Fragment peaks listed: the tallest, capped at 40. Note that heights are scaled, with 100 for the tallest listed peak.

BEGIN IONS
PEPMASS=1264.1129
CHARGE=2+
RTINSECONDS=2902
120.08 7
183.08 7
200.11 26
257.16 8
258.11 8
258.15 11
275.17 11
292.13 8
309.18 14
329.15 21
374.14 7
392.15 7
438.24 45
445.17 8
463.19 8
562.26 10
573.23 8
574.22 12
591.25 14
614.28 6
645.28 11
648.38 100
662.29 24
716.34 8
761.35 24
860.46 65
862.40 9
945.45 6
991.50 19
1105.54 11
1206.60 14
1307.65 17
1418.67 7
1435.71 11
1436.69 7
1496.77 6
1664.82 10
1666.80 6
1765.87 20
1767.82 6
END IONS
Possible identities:
1. AQEFDAVTTQQTTNMPDPIYQK via the M+1 peak [0.90]
Modified residues: none
Monoisotopic mass: 2525.1744 Da
Share of listed intensity explained: 87%
Bond coverage: 15 of 21
Order not fixed by the main ion series: A1-Q2, F4-D5, T9-Q10, P16-D17, P18-I19, Q21-K22
Annotation:
| m/z | ion |
|---|---|
| 275.17 | y2 |
| 438.24 | y3 |
| 648.38 | y5 |
| 860.46 | y7 |
| 991.50 | y8 |
| 1105.54 | y9 |
| 1206.60 | y10 |
| 1307.65 | y11 |
| 1435.71 | y12 |
| 1664.82 | y14 |
| 1765.87 | y15 |
| 200.11 | b2 |
| 329.15 | b3 |
| 591.25 | b5 |
| 662.29 | b6 |
| 761.35 | b7 |
| 862.40 | b8 |
| 257.16 | y2-H2O |
| 258.15 | y2-NH3 |
| 1418.67 | y12-NH3 |
| 183.08 | b2-NH3 |
| 573.23 | b5-H2O |
| 574.22 | b5-NH3 |
| 945.45 | b9-H2O |
| 258.11 | int(QE) |
| 292.13 | int(YQ) |
| 374.14 | int(EFD-H2O) |
| 392.15 | int(EFD) |
| 463.19 | int(EFDA) |
| 120.08 | imm F |

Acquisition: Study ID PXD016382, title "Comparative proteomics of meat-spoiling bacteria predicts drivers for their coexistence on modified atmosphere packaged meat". Digestion protease: trypsin. Instrument: Q Exactive HF-X; fragmentation: HCD.